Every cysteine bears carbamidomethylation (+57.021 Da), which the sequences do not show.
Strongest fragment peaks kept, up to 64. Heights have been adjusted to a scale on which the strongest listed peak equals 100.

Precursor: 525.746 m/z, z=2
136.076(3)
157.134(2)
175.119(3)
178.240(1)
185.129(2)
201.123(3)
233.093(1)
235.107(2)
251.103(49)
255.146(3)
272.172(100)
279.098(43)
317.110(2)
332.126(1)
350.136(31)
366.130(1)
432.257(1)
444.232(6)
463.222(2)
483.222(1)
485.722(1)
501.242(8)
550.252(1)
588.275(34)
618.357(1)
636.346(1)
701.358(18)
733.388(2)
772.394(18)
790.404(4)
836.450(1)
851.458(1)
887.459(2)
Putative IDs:
- DYALSGGDPR | 99%
Modifications: none; Calculated monoisotopic mass: 1049.4778 Da; Share of listed intensity explained: 92%; Cleavages seen: 6 of 9; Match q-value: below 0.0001; Protein match: peptide-methionine (S)-S-oxide reductase (msra-1, O02089); Observed mass: 1049.477 Da; Order not shown by the fragments: D1-Y2, G6-D8
Peak labels:
136.076(3) "immonium Y"
157.134(2) "int(AL-CO)"
175.119(3) "y1"
178.240(1) "?"
185.129(2) "int(AL)"
201.123(3) "int(LS)"
233.093(1) "?"
235.107(2) "int(YA)"
251.103(49) "a2"
255.146(3) "y2-NH3"
272.172(100) "y2"
279.098(43) "b2"
317.110(2) "int(SGGD)"
332.126(1) "b3-H2O"
350.136(31) "b3"
366.130(1) "?"
432.257(1) "?"
444.232(6) "?"
463.222(2) "b4"
483.222(1) "?"
485.722(1) "?"
501.242(8) "y5"
550.252(1) "b5"
588.275(34) "y6"
618.357(1) "?"
636.346(1) "?"
701.358(18) "y7"
733.388(2) "?"
772.394(18) "y8"
790.404(4) "?"
836.450(1) "?"
851.458(1) "?"
887.459(2) "?"

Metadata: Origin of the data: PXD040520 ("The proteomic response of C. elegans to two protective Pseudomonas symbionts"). The biological source of the sample is Caenorhabditis elegans. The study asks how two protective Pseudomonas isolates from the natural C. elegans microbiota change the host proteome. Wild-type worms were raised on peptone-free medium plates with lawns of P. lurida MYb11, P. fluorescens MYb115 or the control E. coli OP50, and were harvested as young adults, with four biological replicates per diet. Protease for the digest: trypsin. The mass spectrometer used was Orbitrap Fusion Lumos, with HCD as the fragmentation method.